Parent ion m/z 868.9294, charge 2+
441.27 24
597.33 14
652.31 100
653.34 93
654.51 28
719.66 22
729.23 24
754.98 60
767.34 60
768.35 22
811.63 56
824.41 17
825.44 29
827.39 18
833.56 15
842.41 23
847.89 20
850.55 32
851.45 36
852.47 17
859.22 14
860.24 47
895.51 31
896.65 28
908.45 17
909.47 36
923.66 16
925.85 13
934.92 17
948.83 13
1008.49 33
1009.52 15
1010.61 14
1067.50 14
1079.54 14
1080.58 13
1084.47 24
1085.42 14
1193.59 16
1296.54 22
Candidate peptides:
* DIAEDNALKNPDFFK: 99%
Mods: none
Chemical formula: C78H117N19O26
Calculated monoisotopic mass: 1735.8417 Da
Explained intensity: 58%
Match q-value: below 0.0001
Fragment annotation: 441.27 = y3 | 597.33 = y10++ | 653.34 = y5 | 654.51 = y5 iso1 | 729.23 = b7 | 754.98 = y13++ | 767.34 = y6 | 768.35 = y6 iso1 | 811.63 = y14++ | 824.41 = b8-H2O | 842.41 = b8 | 860.24 = precursor-H2O++ | 895.51 = y7 | 1008.49 = y8 | 1009.52 = y8 iso1 | 1067.50 = b10-NH3 | 1079.54 = y9 | 1084.47 = b10 | 1085.42 = b10 iso1 | 1193.59 = y10 | 1296.54 = b12

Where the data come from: Taxonomy: Magallana gigas. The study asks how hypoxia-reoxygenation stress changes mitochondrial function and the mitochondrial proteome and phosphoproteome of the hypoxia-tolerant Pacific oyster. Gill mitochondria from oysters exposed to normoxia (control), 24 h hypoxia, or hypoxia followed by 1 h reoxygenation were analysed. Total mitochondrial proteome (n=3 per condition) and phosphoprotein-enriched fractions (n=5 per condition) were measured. The sample: material: gill mitochondria; extract: phosphoprotein-enriched mitochondrial proteins. Protease for the digest: trypsin. Fragment tolerance: 0.5 m/z.